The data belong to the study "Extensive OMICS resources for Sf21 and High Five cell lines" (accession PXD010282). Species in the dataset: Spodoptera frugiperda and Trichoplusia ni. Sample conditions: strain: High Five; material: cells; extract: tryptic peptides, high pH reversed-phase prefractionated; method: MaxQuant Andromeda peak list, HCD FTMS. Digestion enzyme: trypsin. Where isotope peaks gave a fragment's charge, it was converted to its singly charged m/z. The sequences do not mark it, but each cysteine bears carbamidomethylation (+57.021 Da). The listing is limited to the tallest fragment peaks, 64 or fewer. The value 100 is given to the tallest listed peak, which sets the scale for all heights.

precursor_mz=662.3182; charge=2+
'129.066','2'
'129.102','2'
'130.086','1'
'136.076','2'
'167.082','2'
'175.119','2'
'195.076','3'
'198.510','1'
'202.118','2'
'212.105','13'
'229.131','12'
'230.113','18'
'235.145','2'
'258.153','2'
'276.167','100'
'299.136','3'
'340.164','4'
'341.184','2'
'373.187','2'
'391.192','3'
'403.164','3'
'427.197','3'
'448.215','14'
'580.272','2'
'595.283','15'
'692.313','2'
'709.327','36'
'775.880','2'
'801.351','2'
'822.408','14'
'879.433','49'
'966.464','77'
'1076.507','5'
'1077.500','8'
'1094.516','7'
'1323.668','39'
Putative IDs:
1. GATQSGINFGN[Deamidated]TR 99%
Calculated monoisotopic mass: 1322.6215 Da; Mass error: +0.3 ppm; Matched intensity: 82%; Bonds covered: 11 of 12
Annotation: 175.119 is y1; 276.167 is y2; 391.192 is y3; 448.215 is y4; 595.283 is y5; 709.327 is y6; 822.408 is y7; 879.433 is y8; 966.464 is y9; 1094.516 is y10; 129.066 is b2; 230.113 is b3; 258.153 is y2-18; 373.187 is y3-18; 1076.507 is y10-18; 1077.500 is y10-17; 212.105 is b3-18; 340.164 is b4-18; 427.197 is b5-18; 202.118 is a3